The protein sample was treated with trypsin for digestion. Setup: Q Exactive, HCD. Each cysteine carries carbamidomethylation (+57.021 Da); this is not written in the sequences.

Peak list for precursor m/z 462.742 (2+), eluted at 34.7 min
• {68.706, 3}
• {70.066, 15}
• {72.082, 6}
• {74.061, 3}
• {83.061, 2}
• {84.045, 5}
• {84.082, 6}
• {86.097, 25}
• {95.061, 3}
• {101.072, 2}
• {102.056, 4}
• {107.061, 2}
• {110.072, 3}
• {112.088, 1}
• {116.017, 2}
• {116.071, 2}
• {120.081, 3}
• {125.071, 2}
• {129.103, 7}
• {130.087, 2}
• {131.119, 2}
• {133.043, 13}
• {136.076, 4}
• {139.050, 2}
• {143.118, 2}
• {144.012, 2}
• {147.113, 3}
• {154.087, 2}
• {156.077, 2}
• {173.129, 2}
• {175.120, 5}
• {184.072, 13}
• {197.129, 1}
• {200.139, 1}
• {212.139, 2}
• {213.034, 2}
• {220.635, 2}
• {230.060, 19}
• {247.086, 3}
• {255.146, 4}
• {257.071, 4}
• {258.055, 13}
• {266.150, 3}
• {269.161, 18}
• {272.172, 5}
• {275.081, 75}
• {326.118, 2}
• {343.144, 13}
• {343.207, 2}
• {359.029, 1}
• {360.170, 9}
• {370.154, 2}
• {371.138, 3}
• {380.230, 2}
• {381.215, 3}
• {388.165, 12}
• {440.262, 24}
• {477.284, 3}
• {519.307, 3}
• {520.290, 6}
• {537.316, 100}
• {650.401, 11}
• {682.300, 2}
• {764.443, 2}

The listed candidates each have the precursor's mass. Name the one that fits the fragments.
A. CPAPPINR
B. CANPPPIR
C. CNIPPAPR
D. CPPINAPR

Candidate C, CNIPPAPR. Totals of matched b and y ions: 2 for A, 2 for B, 11 for C and 4 for D.

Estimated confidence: 99%
Assigned peaks:
mz,ion
70.066,P immonium
86.097,L/I immonium
112.088,R-NH3 immonium
133.043,a1
175.120,y1
220.635,y4 2+
247.086,a2
255.146,y2-NH3
257.071,b2-H2O
258.055,b2-NH3
266.150,internal-PPA
269.161,y5 2+
272.172,y2
275.081,b2
343.207,y3
360.170,a3
370.154,b3-H2O
371.138,b3-NH3
388.165,b3
440.262,y4
520.290,y5-NH3
537.316,y5
650.401,y6
764.443,y7